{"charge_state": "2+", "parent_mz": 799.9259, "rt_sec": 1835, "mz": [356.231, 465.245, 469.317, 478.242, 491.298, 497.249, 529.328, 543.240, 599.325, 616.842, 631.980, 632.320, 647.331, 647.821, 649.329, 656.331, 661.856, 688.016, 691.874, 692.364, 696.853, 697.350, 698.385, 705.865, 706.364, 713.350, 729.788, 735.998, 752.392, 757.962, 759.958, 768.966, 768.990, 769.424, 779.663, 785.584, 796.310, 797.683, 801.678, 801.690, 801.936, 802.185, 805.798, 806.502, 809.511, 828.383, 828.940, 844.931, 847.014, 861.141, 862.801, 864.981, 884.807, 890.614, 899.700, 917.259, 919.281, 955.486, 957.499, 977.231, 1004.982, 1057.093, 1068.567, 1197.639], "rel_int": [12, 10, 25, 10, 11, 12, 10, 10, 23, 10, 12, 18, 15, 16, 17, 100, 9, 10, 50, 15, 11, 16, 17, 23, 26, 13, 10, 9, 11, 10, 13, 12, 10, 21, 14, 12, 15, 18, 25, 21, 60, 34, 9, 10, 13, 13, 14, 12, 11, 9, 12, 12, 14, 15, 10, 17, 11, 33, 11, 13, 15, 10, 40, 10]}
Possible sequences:
- KNLINDAGEIQDVVA | confident
Monoisotopic mass: 1597.8312 Da
Mass error: +3.8 ppm
Matched intensity: 34%
Bonds covered: 8 of 14
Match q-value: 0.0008
Protein: Enoyl-CoA delta isomerase 3, peroxisomal (Eci3, Q78JN3)
Protein's organism: Mus musculus
Precursor neutral mass: 1597.837 Da
Residues whose order the peaks leave open: K1-L3, N5-D6, G8-E9, Q11-D12, V14-A15
Ions assigned:
356.231  b3
469.317  b4
478.242  b9^2
647.331  b12-18^2
647.821  b12-17^2
656.331  b12^2
696.853  b13-18^2
697.350  b13-17^2
698.385  b6
705.865  b13^2
706.364  b13^2 iso1
752.392  b7-17
769.424  b7
955.486  b9
1068.567  b10

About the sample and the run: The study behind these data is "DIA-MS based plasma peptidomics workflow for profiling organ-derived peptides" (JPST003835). The sample originates from Mus musculus. Experimental condition: material: kidney; extract: endogenous peptide extract. Note that the peptides were measured with no protease digestion. The measurements were made on timsTOF HT.